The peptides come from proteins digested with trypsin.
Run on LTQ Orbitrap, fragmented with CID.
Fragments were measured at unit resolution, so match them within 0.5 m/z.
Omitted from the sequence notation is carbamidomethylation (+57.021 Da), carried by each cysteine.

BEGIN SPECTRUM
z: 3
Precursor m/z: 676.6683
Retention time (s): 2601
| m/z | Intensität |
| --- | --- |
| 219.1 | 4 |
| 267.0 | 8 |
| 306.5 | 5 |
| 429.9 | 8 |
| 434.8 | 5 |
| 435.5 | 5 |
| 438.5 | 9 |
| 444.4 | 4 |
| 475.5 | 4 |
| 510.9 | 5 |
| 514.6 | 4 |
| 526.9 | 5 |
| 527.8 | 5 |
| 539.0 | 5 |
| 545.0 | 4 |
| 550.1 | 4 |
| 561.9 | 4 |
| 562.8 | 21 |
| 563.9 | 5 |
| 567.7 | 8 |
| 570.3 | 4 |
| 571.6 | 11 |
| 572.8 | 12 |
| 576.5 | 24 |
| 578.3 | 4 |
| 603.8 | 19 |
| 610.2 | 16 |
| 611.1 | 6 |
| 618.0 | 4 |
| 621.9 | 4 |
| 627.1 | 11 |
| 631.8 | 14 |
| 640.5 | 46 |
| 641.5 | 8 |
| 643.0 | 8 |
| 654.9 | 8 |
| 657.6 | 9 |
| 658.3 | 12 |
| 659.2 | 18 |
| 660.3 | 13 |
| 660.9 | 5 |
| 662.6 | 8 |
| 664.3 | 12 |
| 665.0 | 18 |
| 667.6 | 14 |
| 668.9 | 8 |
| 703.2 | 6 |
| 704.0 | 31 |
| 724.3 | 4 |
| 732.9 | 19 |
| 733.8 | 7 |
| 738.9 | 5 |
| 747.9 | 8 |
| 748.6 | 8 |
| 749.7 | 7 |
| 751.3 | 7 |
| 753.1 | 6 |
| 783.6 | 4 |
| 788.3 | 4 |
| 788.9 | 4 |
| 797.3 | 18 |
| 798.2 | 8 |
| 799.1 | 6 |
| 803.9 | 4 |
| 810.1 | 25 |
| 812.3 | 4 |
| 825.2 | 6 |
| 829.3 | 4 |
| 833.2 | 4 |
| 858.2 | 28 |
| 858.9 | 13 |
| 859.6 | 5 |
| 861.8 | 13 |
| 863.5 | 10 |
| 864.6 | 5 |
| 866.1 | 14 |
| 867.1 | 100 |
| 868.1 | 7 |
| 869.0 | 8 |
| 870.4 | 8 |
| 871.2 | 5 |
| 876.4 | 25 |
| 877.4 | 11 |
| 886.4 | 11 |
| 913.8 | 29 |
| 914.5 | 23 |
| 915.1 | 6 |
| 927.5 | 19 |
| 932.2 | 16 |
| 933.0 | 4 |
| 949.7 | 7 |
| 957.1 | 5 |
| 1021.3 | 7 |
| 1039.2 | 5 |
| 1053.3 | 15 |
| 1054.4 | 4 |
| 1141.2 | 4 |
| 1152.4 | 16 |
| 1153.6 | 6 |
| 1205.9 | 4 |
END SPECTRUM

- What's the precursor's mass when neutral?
  2026.983 Da, which is the difference m/z − 1.00728 multiplied by 3.

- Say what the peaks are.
  876.4 [y7], 438.5 [y7(2+)], 825.2 [b7], 1053.3 [b9 +DL], 1152.4 [b10 +V], 576.5 [b10(2+)], 640.5 [b11(2+) +Q], 861.8 [b15(2+)], 927.5 [b16(2+) +M], 858.2 [y7-H2O], 567.7 [b10-H2O(2+)], 631.8 [b11-H2O(2+)], 659.2 [y11(2+) or y5-H2O], 797.3 [b14(2+) or a7], 877.4 [y7 13C], 1054.4 [b9 13C]

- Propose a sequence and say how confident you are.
  #1 MSGIHWIDLVQANQEMR (99%)

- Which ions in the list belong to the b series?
  b7, b9, b10, b11, b15 and b16.

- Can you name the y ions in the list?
  y7.

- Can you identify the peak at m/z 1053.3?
  m/z 1053.3 is due to b9, that is, the first 9 residues (MSGIHWIDL), charge 1+.